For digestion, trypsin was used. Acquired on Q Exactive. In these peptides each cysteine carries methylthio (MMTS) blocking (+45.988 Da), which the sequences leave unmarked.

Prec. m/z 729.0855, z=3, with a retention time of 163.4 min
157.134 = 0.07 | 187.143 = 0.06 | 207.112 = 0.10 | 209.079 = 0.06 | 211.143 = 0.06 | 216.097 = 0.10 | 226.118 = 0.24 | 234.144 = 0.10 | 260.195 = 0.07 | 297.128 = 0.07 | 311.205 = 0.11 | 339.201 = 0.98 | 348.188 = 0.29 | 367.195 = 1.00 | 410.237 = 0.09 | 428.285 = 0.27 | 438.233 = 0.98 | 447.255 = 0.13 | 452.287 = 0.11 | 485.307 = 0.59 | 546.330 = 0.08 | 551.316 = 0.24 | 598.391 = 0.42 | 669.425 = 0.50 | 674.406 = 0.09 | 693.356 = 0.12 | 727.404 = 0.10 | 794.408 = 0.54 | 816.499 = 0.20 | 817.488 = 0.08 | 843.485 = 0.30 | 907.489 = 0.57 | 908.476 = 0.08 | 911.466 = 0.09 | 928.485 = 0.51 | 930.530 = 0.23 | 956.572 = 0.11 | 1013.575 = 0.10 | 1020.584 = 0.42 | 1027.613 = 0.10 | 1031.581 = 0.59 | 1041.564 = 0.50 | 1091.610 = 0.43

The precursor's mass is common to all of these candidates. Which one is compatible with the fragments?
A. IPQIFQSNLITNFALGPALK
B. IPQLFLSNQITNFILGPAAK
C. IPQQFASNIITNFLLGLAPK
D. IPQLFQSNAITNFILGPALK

Final answer: A, IPQIFQSNLITNFALGPALK. In terms of matched b and y ions, the counts are 14 for A, 8 for B, 5 for C and 9 for D.

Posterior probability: 99%
Fragment annotation: 211.14 -> b2 | 216.10 -> internal QS | 226.12 -> internal PQ | 260.20 -> y2 | 311.21 -> a3 | 339.20 -> b3 | 428.29 -> y4 | 452.29 -> b4 | 485.31 -> y5 | 598.39 -> y6 | 669.43 -> y7 | 727.40 -> b6 | 816.50 -> y8 | 911.47 -> b8-17 | 928.49 -> b8 | 930.53 -> y9 | 1013.58 -> y10-18 | 1031.58 -> y10 | 1041.56 -> b9